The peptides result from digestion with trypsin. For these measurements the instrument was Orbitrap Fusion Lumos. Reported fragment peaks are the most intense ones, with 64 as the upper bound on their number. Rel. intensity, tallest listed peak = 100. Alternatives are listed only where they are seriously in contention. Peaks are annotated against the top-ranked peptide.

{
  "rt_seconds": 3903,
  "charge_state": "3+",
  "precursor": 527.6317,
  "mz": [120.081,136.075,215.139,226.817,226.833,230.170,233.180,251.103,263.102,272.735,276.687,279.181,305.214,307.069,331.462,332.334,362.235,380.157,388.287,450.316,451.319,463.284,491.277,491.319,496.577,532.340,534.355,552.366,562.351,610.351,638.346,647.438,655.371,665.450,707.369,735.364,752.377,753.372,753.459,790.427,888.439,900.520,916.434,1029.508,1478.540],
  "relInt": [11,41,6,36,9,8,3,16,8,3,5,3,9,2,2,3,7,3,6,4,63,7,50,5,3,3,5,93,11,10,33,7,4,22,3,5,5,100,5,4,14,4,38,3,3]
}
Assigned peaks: 451.319 (y1), 552.366 (y2), 276.687 (y2 2+), 665.450 (y3), 362.235 (b1), 491.277 (b2), 638.346 (b3), 753.372 (b4), 916.434 (b5), 534.355 (y2-H2O), 647.438 (y3-H2O), 735.364 (b4-H2O), 463.284 (a2), 610.351 (a3), 888.439 (a5), 215.139 (int(LT)), 263.102 (int(FN(+0.98))), 120.081 (imm F), 136.075 (imm Y), 305.214 (intact tag)
Call: (+304.21)-GEFN(+0.98)YLTK(+304.21)
Match probability: 0.99
Also possible: none in contention
Mods: a TMTpro tag on the N-terminus, deamidation on N4 and a TMTpro tag on K8
Elemental formula: C61[13C]14H115N11[15N]4O21
Calculated monoisotopic mass: 1579.8743 Da
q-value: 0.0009
Protein match: Small ribosomal subunit protein uS2 (rpsB, Q6MGY6)
Location: 124-131
Protein's organism: Bdellovibrio bacteriovorus
Residues the ladder does not order: none